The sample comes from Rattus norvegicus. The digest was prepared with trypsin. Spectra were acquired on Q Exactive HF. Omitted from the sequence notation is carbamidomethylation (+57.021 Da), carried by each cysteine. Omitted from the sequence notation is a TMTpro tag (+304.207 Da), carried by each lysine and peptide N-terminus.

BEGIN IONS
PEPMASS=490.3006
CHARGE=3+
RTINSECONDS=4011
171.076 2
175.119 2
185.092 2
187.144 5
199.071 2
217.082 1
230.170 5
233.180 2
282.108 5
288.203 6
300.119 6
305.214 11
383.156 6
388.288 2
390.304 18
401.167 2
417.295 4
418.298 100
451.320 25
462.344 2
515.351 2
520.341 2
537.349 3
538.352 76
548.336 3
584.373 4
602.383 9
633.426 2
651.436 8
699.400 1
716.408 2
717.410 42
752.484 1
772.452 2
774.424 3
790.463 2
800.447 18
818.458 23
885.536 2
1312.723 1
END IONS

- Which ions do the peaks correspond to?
  m/z 451.320: y1
m/z 538.352: y2
m/z 651.436: y3
m/z 752.484: y4
m/z 418.298: b1
m/z 515.351: b2
m/z 602.383: b3
m/z 717.410: b4
m/z 818.458: b5
m/z 520.341: y2-H2O
m/z 633.426: y3-H2O
m/z 584.373: b3-H2O
m/z 699.400: b4-H2O
m/z 800.447: b5-H2O
m/z 390.304: a1
m/z 790.463: a5
m/z 185.092: internal PS
m/z 199.071: internal DT-H2O
m/z 217.082: internal DT
m/z 282.108: internal PSD-H2O
m/z 300.119: internal PSD
m/z 401.167: internal PSDT
m/z 305.214: cleaved tag

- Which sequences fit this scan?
  IPSDTLSK [99%]

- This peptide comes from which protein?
  Plexin-A1 (Plxna1, A0A8I6AGW9), residues 330 to 337.

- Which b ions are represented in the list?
  b1, b2, b3, b4 and b5.